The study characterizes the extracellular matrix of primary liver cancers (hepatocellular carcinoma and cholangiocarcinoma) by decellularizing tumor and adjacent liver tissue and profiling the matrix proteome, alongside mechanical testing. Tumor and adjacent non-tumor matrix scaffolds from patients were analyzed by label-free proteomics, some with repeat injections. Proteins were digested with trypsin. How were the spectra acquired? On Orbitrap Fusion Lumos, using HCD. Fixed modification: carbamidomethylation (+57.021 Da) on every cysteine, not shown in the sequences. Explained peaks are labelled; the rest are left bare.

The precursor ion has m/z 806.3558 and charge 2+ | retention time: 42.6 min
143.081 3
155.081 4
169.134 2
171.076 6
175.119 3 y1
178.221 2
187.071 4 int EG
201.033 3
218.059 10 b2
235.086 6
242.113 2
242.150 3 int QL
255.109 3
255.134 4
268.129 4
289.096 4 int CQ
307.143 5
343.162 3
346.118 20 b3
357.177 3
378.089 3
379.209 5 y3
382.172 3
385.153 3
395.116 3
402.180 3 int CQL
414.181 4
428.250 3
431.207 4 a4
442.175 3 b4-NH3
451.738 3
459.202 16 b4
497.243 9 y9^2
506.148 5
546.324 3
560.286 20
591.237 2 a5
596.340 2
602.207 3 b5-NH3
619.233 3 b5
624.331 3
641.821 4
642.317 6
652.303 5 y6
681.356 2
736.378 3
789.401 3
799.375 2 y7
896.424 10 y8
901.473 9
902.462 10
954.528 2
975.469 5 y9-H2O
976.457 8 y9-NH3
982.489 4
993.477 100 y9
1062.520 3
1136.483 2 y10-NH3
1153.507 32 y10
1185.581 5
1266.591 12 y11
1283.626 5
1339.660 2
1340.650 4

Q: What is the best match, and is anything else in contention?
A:
1. GCQLCPPFGSEGFR: almost certain

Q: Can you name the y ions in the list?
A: y1, y3, y6, y7, y8, y9, y10 and y11.